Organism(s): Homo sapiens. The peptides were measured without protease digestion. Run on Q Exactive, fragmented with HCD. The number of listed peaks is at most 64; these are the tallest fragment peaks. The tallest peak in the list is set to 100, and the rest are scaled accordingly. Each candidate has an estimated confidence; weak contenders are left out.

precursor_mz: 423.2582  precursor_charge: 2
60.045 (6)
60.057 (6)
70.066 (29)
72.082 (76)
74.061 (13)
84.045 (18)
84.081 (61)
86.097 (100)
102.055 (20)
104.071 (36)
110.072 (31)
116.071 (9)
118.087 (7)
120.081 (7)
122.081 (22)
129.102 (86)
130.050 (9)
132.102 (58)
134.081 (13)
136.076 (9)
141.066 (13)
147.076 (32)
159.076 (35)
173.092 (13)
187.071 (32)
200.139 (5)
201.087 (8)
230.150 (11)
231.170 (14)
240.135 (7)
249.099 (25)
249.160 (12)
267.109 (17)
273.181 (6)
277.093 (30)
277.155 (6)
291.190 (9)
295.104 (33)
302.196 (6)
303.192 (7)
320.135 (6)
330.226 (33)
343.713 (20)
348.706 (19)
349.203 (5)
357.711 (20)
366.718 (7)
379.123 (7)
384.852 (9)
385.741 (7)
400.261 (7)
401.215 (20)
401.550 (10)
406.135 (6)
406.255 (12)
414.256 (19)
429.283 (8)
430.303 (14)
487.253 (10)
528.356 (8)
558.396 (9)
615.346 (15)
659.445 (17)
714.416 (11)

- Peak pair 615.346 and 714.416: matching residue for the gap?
  The step is 99.070; valine (V) has residue mass 99.068 and matches it.

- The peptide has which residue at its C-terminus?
  Leucine or isoleucine [L/I].

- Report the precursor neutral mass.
  844.502 Da [(m/z − 1.00728) × 2].

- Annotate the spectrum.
  y(1) 132.10
y(2) 231.17
y(4) 430.30
y(5) 558.40
y(6) 659.45
y(6)^2 330.23
b(2) 187.07
b(5) 487.25
b(6) 615.35
b(7) 714.42
b(7)^2 357.71
y(7)-H2O^2 385.74
b(7)-H2O^2 348.71
a(2) 159.08
precursor-H2O^2 414.26
internal-KA 200.14
internal-TK 230.15
internal-TKAK 429.28
imm(V) 72.08
imm(T) 74.06
imm(E-H2O) 84.05
imm(K-NH3) 84.08
imm(L/I) 86.10
imm(E) 102.06

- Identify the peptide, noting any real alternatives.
  - GETKAKVL: secure

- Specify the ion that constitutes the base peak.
  The m/z 86.097 peak is imm(L/I), meaning the immonium ion of leucine or isoleucine.

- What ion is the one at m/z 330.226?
  The peak at m/z 330.226 is y(6)^2: the last 6 residues (TKAKVL), charge 2+.

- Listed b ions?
  b2, b5, b6 and b7.